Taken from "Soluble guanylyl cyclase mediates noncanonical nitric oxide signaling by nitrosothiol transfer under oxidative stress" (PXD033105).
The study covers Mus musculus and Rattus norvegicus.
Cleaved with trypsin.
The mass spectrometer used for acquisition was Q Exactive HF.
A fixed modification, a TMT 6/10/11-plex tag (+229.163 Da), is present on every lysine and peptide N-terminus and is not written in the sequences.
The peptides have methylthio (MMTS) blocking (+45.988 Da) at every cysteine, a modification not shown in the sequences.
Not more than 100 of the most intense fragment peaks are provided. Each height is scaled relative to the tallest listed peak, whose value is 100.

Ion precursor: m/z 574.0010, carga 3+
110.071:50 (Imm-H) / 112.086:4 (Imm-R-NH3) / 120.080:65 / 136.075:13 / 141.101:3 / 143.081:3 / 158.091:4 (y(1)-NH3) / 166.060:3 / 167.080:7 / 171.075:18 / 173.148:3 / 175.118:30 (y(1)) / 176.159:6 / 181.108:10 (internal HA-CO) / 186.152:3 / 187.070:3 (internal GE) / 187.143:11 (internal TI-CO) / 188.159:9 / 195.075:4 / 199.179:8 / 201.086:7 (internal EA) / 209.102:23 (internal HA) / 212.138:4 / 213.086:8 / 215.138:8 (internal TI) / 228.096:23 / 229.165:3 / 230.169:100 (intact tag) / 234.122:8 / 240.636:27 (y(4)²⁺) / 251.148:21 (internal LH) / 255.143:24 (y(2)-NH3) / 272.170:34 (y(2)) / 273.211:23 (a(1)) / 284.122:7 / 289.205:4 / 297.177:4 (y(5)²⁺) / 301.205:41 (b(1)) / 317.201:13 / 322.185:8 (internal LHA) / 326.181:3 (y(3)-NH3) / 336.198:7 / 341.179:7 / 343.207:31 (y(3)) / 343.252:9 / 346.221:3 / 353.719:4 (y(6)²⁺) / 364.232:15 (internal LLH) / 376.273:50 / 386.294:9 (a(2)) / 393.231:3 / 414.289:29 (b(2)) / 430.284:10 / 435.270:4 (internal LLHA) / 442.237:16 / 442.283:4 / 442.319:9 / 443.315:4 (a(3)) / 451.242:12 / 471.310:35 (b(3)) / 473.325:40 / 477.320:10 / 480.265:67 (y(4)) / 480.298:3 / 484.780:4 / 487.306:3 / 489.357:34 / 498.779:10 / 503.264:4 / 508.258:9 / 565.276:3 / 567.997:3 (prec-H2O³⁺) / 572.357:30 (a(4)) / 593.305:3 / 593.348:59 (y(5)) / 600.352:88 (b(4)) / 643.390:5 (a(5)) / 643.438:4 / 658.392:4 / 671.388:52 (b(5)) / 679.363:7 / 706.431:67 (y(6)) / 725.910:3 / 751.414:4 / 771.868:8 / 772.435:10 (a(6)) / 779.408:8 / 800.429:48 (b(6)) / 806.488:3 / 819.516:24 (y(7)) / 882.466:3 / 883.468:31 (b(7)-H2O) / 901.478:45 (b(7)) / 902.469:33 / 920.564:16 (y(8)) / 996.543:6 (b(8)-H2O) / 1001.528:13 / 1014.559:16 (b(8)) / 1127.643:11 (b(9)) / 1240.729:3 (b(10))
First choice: ALGEAETILLHAPR - 0.99
PTMs: only the fixed ones
Chemical formula: C74[13C]4H131N20[15N]O22
Calculated monoisotopic mass: 1718.9882 Da
Error: -4.1 ppm
Intensity explained: 67%
Bonds covered: 13 of 13
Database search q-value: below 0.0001
Precursor neutral mass: 1718.981 Da
Residues the ladder does not order: none